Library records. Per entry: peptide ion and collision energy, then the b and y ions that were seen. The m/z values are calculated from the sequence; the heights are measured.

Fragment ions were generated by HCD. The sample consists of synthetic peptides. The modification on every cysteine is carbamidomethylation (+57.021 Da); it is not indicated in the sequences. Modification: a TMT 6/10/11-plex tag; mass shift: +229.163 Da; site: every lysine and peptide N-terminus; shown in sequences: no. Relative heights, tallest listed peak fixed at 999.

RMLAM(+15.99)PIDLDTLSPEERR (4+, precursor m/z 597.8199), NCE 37
m/z 166.114, y 347, annotation y2^2+
m/z 175.119, y 326, annotation y1
m/z 193.639, y 61, annotation b1^2+
m/z 230.635, y 163, annotation y3^2+
m/z 259.160, y 20, annotation b2^2+
m/z 315.702, y 20, annotation b3^2+
m/z 331.220, y 82, annotation y2
m/z 343.683, y 265, annotation y5^2+
m/z 351.220, y 102, annotation b4^2+
m/z 386.271, y 20, annotation b1
m/z 387.199, y 224, annotation y6^2+
m/z 424.738, y 163, annotation b5^2+
m/z 443.741, y 61, annotation y7^2+
m/z 460.263, y 82, annotation y3
m/z 473.264, y 41, annotation b6^2+
m/z 494.265, y 999, annotation y8^2+
m/z 514.270, y 61, annotation y13^3+
m/z 529.806, y 82, annotation b7^2+
m/z 551.778, y 61, annotation y9^2+
m/z 587.320, y 428, annotation b8^2+
m/z 589.305, y 61, annotation y4
m/z 608.320, y 367, annotation y10^2+
m/z 630.396, y 41, annotation b3
m/z 643.862, y 143, annotation b9^2+
m/z 665.833, y 285, annotation y11^2+
m/z 686.358, y 265, annotation y5
m/z 701.375, y 571, annotation b10^2+
m/z 722.376, y 122, annotation y12^2+
m/z 738.720, y 20, annotation b17^3+
m/z 751.899, y 184, annotation b11^2+
m/z 770.902, y 449, annotation y13^2+
m/z 773.390, y 163, annotation y6
m/z 808.441, y 41, annotation b12^2+
m/z 848.468, y 82, annotation b5
m/z 886.474, y 41, annotation y7
m/z 987.522, y 41, annotation y8

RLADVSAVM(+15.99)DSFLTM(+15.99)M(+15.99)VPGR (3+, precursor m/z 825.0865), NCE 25
m/z 329.193, y 500, annotation y3
m/z 343.213, y 166, annotation b4^2+
m/z 521.316, y 166, annotation b8^2+
m/z 594.834, y 166, annotation b9^2+
m/z 652.348, y 333, annotation b10^2+
m/z 695.864, y 166, annotation b11^2+
m/z 769.398, y 333, annotation b12^2+
m/z 823.380, y 333, annotation y7
m/z 825.940, y 999, annotation b13^2+
m/z 936.464, y 166, annotation y8
m/z 1073.033, y 333, annotation b17^2+

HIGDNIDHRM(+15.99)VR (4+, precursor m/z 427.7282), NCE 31
m/z 175.119, y 125, annotation y1
m/z 184.118, y 111, annotation b1^2+
m/z 240.660, y 28, annotation b2^2+
m/z 269.171, y 55, annotation b3^2+
m/z 274.187, y 14, annotation y2
m/z 277.141, y 14, annotation y6^3+
m/z 326.684, y 222, annotation b4^2+
m/z 357.695, y 999, annotation y5^2+
m/z 367.229, y 971, annotation b1
m/z 383.706, y 416, annotation b5^2+
m/z 415.208, y 28, annotation y6^2+
m/z 440.248, y 69, annotation b6^2+
m/z 471.751, y 28, annotation y7^2+
m/z 480.313, y 83, annotation b2
m/z 497.761, y 264, annotation b7^2+
m/z 528.772, y 111, annotation y8^2+
m/z 537.335, y 28, annotation b3
m/z 566.291, y 14, annotation b8^2+
m/z 586.285, y 69, annotation y9^2+
m/z 614.796, y 305, annotation y10^2+
m/z 652.362, y 97, annotation b4
m/z 671.338, y 14, annotation y11^2+
m/z 766.405, y 194, annotation b5
m/z 767.393, y 69, annotation b11^2+

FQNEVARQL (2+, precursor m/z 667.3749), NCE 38
m/z 132.102, y 40, annotation y1
m/z 260.160, y 100, annotation y2
m/z 377.239, y 460, annotation b1
m/z 416.262, y 100, annotation y3
m/z 487.299, y 100, annotation y4
m/z 505.297, y 340, annotation b2
m/z 537.798, y 689, annotation b7^2+
m/z 586.367, y 310, annotation y5
m/z 601.828, y 150, annotation b8^2+
m/z 619.340, y 330, annotation b3
m/z 715.410, y 80, annotation y6
m/z 748.383, y 999, annotation b4
m/z 829.453, y 190, annotation y7
m/z 847.451, y 529, annotation b5
m/z 918.488, y 330, annotation b6
m/z 957.511, y 280, annotation y8

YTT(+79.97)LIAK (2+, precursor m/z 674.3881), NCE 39
m/z 376.276, y 689, annotation y1
m/z 393.234, y 799, annotation b1
m/z 447.313, y 999, annotation y2
m/z 494.281, y 270, annotation b2
m/z 560.397, y 480, annotation y3
m/z 673.481, y 390, annotation y4
m/z 901.463, y 30, annotation b5

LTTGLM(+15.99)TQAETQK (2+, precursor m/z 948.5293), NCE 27
m/z 343.254, y 999, annotation b1
m/z 376.276, y 689, annotation y1
m/z 444.302, y 569, annotation b2
m/z 504.334, y 290, annotation y2
m/z 545.350, y 450, annotation b3
m/z 602.371, y 280, annotation b4
m/z 605.382, y 729, annotation y3
m/z 715.455, y 500, annotation b5
m/z 726.882, y 30, annotation y11^2+
m/z 734.425, y 250, annotation y4
m/z 777.406, y 130, annotation y12^2+
m/z 805.462, y 340, annotation y5
m/z 862.491, y 210, annotation b6
m/z 933.520, y 290, annotation y6
m/z 963.538, y 130, annotation b7
m/z 1034.568, y 290, annotation y7
m/z 1091.597, y 120, annotation b8
m/z 1162.634, y 60, annotation b9
m/z 1181.603, y 110, annotation y8
m/z 1291.677, y 120, annotation b10
m/z 1351.709, y 120, annotation y10
m/z 1392.724, y 40, annotation b11
m/z 1452.757, y 110, annotation y11
m/z 1520.783, y 60, annotation b12
m/z 1553.804, y 160, annotation y12